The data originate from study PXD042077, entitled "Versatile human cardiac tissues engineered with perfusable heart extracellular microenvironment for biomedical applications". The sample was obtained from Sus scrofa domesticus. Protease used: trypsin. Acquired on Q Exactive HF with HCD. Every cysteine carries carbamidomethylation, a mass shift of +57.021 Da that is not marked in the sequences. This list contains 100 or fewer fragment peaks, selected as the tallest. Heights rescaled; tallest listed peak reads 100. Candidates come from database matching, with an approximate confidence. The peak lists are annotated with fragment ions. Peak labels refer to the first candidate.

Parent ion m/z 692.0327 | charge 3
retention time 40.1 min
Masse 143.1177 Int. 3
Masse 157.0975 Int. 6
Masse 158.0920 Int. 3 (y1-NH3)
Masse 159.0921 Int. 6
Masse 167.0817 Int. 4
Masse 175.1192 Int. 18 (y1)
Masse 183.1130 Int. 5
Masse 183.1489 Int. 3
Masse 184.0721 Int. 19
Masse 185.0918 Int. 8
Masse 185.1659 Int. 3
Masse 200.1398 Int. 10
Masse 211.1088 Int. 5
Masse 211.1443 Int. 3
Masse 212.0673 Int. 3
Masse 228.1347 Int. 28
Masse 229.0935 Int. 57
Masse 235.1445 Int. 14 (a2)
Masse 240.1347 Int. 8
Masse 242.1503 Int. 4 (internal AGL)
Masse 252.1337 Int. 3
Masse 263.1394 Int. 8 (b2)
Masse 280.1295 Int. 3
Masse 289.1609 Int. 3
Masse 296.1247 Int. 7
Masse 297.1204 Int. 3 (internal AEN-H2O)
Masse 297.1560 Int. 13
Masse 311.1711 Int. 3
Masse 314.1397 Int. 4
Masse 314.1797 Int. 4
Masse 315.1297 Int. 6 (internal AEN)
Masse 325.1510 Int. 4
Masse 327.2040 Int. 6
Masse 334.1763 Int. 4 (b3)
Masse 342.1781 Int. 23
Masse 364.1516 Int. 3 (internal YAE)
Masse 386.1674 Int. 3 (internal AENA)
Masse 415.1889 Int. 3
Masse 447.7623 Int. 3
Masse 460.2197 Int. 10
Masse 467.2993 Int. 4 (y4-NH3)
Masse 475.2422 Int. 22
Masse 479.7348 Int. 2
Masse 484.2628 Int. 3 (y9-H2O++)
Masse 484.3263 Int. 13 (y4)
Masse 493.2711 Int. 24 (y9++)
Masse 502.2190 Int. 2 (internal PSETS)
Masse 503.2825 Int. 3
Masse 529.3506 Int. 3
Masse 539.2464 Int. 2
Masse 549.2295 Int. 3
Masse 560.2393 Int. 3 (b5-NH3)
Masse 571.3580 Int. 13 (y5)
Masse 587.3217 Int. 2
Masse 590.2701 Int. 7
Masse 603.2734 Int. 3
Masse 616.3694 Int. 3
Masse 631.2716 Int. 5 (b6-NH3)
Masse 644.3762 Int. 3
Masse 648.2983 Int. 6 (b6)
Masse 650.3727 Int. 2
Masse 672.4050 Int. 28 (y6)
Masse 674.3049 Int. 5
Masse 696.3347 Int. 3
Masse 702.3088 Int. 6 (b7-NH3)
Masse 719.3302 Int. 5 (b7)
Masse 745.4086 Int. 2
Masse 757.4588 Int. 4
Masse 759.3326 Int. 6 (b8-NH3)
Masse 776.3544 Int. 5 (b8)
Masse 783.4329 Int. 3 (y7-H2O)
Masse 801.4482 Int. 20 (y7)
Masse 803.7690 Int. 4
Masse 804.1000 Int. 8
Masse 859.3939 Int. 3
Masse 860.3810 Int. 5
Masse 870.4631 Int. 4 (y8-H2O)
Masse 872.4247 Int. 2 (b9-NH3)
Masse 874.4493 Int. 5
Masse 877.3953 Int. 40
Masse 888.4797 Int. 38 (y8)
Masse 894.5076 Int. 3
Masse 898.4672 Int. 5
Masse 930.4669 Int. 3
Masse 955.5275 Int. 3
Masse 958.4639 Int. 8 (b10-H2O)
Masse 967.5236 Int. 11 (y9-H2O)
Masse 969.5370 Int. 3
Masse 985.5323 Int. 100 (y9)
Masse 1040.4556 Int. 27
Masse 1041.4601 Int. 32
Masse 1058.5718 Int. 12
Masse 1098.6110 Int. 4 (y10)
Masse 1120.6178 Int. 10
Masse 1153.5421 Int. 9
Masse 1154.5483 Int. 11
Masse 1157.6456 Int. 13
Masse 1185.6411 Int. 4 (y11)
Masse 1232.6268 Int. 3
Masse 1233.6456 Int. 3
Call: VYAENAAGLSLPSETSPLVR
Confidence in the match: 99%
Modifications: none
Precursor error: +1.0 ppm
Explained intensity: 42%
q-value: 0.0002
Residues whose order the peaks leave open: V1-Y2, E4-A6, P17-V19